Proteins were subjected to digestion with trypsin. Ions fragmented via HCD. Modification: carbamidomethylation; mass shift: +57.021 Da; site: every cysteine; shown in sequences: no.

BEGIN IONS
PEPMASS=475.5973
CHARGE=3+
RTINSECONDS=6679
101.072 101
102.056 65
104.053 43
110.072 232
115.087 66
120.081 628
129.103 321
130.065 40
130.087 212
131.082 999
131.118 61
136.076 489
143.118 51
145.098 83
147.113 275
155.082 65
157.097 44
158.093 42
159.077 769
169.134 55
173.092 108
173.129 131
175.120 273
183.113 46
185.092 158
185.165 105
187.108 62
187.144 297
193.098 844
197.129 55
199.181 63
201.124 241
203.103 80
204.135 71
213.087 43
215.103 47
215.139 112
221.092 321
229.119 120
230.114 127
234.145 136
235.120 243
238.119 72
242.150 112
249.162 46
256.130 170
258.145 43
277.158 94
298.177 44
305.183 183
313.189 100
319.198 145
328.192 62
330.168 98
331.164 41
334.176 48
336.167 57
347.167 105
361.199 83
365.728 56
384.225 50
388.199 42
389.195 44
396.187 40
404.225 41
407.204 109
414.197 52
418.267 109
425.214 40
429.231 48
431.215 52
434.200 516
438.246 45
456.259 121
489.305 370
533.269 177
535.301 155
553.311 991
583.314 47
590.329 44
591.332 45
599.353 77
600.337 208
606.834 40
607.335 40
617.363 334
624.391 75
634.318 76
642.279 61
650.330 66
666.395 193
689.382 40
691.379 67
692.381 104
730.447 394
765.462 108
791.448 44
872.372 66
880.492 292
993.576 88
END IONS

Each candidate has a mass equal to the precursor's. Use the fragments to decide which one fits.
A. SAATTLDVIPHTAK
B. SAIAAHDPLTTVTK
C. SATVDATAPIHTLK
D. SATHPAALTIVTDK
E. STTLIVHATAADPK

A, peptide SAATTLDVIPHTAK. b and y ions matched: 12 for A, 2 for B, 2 for C, 2 for D and 1 for E.

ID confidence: 0.99
What each peak is:
imm(H) 110.072
y_1-H2O 129.103
y_1-NH3 130.087
a_2 131.082
y_1 147.113
b_2 159.077
y_2-NH3 201.124
b_3 230.114
y_5++ 277.158
y_3 319.198
int. TLD 330.168
b_4 331.164
int. PHT 336.167
int. PHTA 407.204
b_5-H2O 414.197
int. TTLD 431.215
y_4-H2O 438.246
y_4 456.259
y_5-H2O 535.301
y_5 553.311
y_6 666.395
y_7 765.462
y_8 880.492
y_9 993.576